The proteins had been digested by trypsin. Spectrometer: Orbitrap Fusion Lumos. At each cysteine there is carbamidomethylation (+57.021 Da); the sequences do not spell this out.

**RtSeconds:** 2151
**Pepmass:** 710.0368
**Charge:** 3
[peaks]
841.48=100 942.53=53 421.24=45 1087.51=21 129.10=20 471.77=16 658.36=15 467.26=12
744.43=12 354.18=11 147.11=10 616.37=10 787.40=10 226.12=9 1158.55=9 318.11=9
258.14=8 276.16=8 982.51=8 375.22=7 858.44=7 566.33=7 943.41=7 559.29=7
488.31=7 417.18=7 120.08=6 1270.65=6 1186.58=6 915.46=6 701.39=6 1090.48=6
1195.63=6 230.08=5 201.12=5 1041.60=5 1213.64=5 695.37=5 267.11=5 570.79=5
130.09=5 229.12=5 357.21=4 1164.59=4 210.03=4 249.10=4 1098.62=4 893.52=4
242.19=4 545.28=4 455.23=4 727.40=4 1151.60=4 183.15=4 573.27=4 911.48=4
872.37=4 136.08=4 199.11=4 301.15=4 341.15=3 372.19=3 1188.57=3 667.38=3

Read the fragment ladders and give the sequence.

For precursor m/z 710.0368 and charge 3+: neutral mass 2127.089 Da.

y ladder (C-terminus first), start = water + proton (19.018):
y1 147.11: +128.09 = K
y2 276.16: +129.05 = E
y3 375.22: +99.06 = V
y4 488.31: +113.09 = L/I
y5 616.37: +128.06 = Q
y6 744.43: +128.06 = Q
y7 841.48: +97.05 = P
y8 942.53: +101.05 = T
y9 1041.60: +99.07 = V
y10 1098.62: +57.02 = G
y11 1213.64: +115.02 = perhaps D
Remainder from the last y ion to MH+: 914.46 = residues not identified by this step

b ladder, starting at 1.007 for a proton, read from the N-terminus:
b2 242.19: +241.18 = perhaps K + L/I (order unknown)
b3 357.21: +115.02 = D
b5 559.29: +202.08 = perhaps A + M, or T + T (order unknown)
b6 658.36: +99.07 = V
b7 787.40: +129.04 = E
b8 858.44: +71.04 = A
b9 915.46: +57.02 = G
b11 1087.51: +172.05 = perhaps D + G (order unknown)
b12 1186.58: +99.07 = V

Sequence with mass gaps: <241.18>D<202.08>VEAG<115.02>GVTPQQLVEK. Mass does not tell L from I, so L stands for either.

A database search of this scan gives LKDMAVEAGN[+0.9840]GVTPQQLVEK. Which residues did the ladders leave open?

The gap of 241.18 is LK, calculated 241.179.
The gap of 202.08 is MA, calculated 202.078.
The gap of 115.02 is N[+0.9840], calculated 115.027.
Total: 2127.088 Da calculated, 2127.089 Da from the precursor.

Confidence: 0.99
Assignments: y7+ 841.48 | y8+ 942.53 | y7++ 421.24 | b11+ 1087.51 | y1-H2O+ 129.10 | y8++ 471.77 | b6+ 658.36 | internal PQQL 467.26 | y6+ 744.43 | internal PQQ 354.18 | y1+ 147.11 | y5+ 616.37 | b7+ 787.40 | internal PQ 226.12 | internal DMA 318.11 | y2-H2O+ 258.14 | y2+ 276.16 | y3+ 375.22 | b8+ 858.44 | internal PQQLV 566.33 | b5+ 559.29 | y4+ 488.31 | internal DMAV 417.18 | b12+ 1186.58 | b9+ 915.46 | y11-H2O+ 1195.63 | internal GN[+0.9840]G 230.08 | internal VT 201.12 | y9+ 1041.60 | y11+ 1213.64 | internal PQQLVE 695.37 | y1-NH3+ 130.09 | internal VE 229.12 | b3+ 357.21 | y10+ 1098.62 | b2+ 242.19 | internal TPQQ 455.23 | y6-NH3+ 727.40 | internal TP 199.11